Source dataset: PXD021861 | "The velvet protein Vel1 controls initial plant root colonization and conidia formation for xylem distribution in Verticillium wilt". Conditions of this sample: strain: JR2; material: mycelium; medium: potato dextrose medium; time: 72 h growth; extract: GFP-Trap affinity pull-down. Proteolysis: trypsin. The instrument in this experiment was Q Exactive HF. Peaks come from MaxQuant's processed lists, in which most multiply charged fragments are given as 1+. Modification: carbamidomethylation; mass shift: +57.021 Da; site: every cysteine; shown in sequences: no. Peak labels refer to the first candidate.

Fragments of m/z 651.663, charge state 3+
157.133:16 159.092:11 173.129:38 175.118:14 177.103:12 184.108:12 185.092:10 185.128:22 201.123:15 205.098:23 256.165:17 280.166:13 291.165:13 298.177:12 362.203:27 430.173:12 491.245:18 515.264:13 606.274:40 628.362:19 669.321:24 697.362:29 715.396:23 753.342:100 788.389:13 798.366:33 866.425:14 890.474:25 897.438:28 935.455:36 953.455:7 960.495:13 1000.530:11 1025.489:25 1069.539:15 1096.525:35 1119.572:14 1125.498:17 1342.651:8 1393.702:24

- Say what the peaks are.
  291.165 (y3), 362.203 (y4), 491.245 (y5), 606.274 (y6), 628.362 (b6), 715.396 (b7), 753.342 (y7), 866.425 (y8), 935.455 (y9-H2O), 953.455 (y9), 1000.530 (b10), 1069.539 (b11-H2O), 1125.498 (y11)

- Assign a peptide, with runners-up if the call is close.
  1) KTLEGVSIGDSLFDEAGSK: confident

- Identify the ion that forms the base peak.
  The peak at m/z 753.342 is assigned to y7, which represents the last 7 residues (FDEAGSK), charge 1+.

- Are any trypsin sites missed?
  1 missed, following K1.